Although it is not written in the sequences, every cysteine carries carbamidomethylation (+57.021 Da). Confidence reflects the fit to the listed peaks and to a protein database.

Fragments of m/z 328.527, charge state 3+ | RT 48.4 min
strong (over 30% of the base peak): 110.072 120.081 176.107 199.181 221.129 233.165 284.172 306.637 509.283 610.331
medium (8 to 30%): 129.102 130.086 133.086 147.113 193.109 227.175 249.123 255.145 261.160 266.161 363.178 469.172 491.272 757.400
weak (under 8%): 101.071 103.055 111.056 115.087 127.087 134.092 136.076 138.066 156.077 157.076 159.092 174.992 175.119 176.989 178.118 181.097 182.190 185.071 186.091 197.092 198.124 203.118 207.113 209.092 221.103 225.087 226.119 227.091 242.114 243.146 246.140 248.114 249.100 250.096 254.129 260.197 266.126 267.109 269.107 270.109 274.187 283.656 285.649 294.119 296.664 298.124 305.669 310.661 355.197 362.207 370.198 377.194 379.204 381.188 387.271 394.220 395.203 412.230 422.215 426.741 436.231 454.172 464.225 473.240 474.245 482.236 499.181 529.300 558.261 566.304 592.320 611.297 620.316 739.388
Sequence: LLFTPQHK (very high)
Chemical formula: C47H74N12O11
Monoisotopic mass: 982.5600 Da
Explained intensity: 66%
Protein: Fermitin family homolog 1 (FERMT1, Q9BQL6)
Protein positions: 88-95
Protein's organism: Homo sapiens
Order taken from the database: none
Marked peaks:
ion	m/z
imm. F	120.081
y4	509.283
y2	284.172
a2	199.181
internal FT-CO	221.129
internal LF-CO	233.165
imm. H	110.072
y5	610.331
y2-H2O	266.161
internal FT	249.123
internal LF	261.160
y4(2+)	255.145
y1	147.113
y1-H2O	129.102
internal PQH	363.178
y6	757.400
y1-NH3	130.086
b2	227.175
y4-H2O	491.272
y5(2+)	305.669
y3-NH3	395.203
y3-H2O	394.220
y6-H2O(2+)	370.198
internal PQ	226.119
y3	412.230
y5-H2O(2+)	296.664
internal TPQH	464.225
y6-H2O	739.388
y5-H2O	592.320
internal QH	266.126
imm. Q	101.071
y7-H2O(2+)	426.741
internal LFT	362.207
y6(2+)	379.204
internal PQ-CO	198.124

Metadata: The specimen is from Homo sapiens. Sample conditions: material: saliva; clinical group: healthy; fraction: 5. Proteolysis was carried out with trypsin. Peptides were fragmented with HCD.